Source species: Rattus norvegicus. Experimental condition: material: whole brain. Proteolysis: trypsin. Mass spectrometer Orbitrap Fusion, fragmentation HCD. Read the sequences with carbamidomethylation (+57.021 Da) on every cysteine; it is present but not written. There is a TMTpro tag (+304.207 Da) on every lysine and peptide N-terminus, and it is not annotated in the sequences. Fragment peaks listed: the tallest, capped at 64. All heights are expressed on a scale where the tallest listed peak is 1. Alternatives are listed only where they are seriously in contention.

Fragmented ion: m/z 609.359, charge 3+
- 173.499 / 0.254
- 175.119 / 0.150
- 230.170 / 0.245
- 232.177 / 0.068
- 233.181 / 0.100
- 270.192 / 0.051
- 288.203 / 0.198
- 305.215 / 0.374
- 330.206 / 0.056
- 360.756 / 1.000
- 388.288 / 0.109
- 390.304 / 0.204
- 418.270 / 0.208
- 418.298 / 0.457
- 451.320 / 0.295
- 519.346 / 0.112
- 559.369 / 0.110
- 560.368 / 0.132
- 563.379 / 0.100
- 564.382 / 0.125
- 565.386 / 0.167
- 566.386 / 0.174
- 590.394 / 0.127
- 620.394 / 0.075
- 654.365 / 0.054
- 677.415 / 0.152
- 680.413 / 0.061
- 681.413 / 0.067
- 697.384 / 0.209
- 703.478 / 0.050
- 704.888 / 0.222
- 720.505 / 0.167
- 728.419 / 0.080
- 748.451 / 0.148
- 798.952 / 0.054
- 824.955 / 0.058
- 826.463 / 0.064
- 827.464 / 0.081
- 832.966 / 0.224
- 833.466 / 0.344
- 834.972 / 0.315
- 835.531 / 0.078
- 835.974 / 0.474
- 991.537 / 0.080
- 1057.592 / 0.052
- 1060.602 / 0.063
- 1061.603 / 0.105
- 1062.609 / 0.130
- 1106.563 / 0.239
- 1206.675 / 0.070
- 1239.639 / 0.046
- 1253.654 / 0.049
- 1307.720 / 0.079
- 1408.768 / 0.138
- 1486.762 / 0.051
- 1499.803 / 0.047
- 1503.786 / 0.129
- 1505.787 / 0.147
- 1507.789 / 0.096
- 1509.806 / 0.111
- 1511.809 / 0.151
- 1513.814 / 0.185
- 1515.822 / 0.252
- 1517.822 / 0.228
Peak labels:
451.32 y1 +K
720.51 y3 +LR
360.76 y3(2+)
835.53 y4 +D
418.27 y4(2+)
1206.68 y8
1307.72 y9 +T
654.37 y9(2+)
1408.77 y10 +T
704.89 y10(2+)
418.30 b1 +I
519.35 b2 +T
620.39 b3 +T
677.42 b4 +G
748.45 b5 +A
991.54 b7 +QD
1106.56 b8 +D
590.39 y2-17
703.48 y3-17
1060.60 y6-18
390.30 a1
270.19 int LR
305.22 cleaved tag
Peptide call: ITTGAQDDLRK (high, 99%)
Modifications: only the fixed ones
Calculated mass: 1825.0555 Da
Bond coverage: 8 of 10
Observed mass: 1825.055 Da